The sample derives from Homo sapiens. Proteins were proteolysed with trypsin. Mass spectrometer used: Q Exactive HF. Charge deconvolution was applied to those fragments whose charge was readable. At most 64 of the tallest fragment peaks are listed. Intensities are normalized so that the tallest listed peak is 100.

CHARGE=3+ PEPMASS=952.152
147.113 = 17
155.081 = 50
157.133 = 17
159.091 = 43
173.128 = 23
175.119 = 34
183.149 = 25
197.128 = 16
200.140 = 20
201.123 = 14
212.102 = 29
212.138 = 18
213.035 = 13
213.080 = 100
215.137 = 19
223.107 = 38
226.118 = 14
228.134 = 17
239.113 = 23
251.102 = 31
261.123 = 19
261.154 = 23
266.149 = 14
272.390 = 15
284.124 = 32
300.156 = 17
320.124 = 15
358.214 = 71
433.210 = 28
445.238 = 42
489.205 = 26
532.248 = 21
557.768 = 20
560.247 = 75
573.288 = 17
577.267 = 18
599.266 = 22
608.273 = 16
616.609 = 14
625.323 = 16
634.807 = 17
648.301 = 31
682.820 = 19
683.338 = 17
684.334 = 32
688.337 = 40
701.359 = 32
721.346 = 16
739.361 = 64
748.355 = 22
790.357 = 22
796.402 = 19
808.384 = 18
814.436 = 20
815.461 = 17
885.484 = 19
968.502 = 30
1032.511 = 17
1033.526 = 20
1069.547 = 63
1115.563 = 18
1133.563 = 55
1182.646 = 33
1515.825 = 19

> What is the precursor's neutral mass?
M = (m/z − 1.00728) × 3 = 2853.434 Da.

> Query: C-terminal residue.
K, lysine.

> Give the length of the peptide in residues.
25 amino acid residues.

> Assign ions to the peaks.
147.113 = y1, 261.154 = y2, 358.214 = y3, 445.238 = y4, 573.288 = y5, 701.359 = y6, 814.436 = y7, 885.484 = y8, 1032.511 = y9, 1133.563 = y10, 251.102 = b2, 489.205 = b4, 560.247 = b5, 688.337 = b6, 648.301 = b11 2+, 748.355 = b13 2+, 683.338 = y6-H2O, 684.334 = y6-NH3, 1115.563 = y10-H2O, 1182.646 = y11-CH4SO, 433.210 = b8-NH3 2+, 557.768 = b10-H2O 2+, 739.361 = b13-H2O 2+, 796.402 = b14-NH3 2+, 223.107 = a2, 532.248 = a5, 173.128 = internal-IS-CO, 197.128 = internal-IT-H2O, 200.140 = internal-AK, 201.123 = internal-IS, 212.102 = internal-PN, 215.137 = internal-IT, 239.113 = internal-TH, 261.123 = internal-PY, 320.124 = internal-TM(+15.99)A, 608.273 = internal-PPYSY

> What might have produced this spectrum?
SYTHAKPPYSYISLITM(+15.99)AIQQSPNK
How sure: 0.99
Competing matches: -